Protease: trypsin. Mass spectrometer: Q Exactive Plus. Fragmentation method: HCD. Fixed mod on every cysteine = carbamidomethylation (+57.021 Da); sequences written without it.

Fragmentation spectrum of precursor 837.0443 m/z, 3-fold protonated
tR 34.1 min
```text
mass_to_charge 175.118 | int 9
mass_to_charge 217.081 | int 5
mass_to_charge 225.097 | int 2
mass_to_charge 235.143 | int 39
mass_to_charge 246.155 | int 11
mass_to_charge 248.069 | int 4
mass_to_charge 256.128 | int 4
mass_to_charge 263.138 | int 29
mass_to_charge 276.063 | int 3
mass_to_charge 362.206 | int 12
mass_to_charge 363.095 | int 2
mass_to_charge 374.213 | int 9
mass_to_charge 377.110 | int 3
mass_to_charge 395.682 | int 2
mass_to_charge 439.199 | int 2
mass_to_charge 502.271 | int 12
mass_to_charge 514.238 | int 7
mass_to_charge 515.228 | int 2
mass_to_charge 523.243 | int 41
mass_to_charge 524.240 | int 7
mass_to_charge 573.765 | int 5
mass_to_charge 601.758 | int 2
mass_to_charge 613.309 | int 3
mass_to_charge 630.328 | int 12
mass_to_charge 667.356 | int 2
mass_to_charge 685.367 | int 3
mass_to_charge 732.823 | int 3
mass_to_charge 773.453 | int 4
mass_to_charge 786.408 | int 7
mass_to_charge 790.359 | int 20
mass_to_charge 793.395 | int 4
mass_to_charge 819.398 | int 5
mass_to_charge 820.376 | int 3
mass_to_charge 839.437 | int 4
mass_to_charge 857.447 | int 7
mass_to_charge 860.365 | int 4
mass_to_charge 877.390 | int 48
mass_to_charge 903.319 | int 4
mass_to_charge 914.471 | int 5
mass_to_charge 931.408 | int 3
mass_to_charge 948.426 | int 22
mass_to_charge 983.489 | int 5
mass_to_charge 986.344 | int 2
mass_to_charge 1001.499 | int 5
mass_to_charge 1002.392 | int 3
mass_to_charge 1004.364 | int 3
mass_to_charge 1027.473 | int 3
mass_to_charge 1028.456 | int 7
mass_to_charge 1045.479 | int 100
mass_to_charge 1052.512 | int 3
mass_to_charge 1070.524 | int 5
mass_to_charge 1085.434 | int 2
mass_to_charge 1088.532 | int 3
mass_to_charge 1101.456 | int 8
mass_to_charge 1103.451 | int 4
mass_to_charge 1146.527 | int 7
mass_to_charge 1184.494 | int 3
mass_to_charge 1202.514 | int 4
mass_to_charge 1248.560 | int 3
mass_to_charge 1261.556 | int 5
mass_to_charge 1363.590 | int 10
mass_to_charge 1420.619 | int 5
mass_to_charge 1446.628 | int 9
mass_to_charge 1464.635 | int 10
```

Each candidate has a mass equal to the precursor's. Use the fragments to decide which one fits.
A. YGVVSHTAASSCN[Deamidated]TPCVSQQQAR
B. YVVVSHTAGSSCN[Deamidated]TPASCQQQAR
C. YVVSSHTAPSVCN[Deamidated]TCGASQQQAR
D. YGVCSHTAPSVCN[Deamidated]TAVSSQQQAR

Chosen: B (YVVVSHTAGSSCN[Deamidated]TPASCQQQAR).

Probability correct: 0.99
Identified fragments:
y9 1045.479
y7 877.390
y9 2+ 523.243
a2 235.143
b2 263.138
y8 948.426
y6 790.359
y5 630.328
y4 502.271
b3 362.206
y2 246.155
b14 1464.635
b13 1363.590
y1 175.118
b14-H2O 1446.628
y3 374.213
y10 1146.527
y9-NH3 1028.456
b7 786.408
y9-H2O 2+ 514.238
b8 857.447
b11-H2O 1070.524
b9 914.471
internal-N[Deamidated]T 217.081
y11 1261.556
b10-H2O 983.489
b10 1001.499
y10 2+ 573.765
internal-PAS 256.128
b8-H2O 839.437
y7-NH3 860.365
internal-SC 248.069
internal-CN[Deamidated]T 377.110
b6 685.367
b11 1088.532
y9-H2O 1027.473
b12 1248.560
internal-CN[Deamidated] 276.063
y5-NH3 613.309
y8-NH3 931.408
b14 2+ 732.823
b6-H2O 667.356
y6 2+ 395.682
y7 2+ 439.199
internal-SCN[Deamidated] 363.095
internal-SH 225.097